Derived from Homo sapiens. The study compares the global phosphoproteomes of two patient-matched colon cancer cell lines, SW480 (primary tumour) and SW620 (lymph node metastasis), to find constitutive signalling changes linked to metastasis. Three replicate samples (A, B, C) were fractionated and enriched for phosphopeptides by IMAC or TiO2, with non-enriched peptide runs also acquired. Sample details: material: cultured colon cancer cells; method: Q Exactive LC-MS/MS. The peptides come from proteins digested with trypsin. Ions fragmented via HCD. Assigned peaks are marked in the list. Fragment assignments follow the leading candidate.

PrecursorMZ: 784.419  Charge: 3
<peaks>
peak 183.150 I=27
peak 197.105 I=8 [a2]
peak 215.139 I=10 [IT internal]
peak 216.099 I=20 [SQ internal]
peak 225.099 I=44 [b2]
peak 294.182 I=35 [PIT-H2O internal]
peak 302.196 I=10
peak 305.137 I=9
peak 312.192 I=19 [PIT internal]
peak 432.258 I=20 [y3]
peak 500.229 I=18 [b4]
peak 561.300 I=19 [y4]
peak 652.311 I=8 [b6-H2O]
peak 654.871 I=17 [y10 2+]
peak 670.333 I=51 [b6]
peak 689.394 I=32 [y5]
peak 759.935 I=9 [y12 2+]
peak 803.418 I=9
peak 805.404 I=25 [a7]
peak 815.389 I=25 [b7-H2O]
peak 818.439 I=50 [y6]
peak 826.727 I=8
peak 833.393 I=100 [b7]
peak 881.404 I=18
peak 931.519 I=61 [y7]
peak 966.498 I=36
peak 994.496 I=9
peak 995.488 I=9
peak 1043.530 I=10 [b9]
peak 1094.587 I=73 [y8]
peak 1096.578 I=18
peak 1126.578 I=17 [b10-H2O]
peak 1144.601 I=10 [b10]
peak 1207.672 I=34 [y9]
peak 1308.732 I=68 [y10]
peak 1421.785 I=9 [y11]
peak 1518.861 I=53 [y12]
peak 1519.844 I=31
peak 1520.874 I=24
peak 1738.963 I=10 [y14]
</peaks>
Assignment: HSQFLGYPITLYLEKEREK
ID confidence: toss-up, 50%
Alternatives: HSQFIGYPITLYLEKEREK [toss-up, 50%]
Observed mass: 2350.235 Da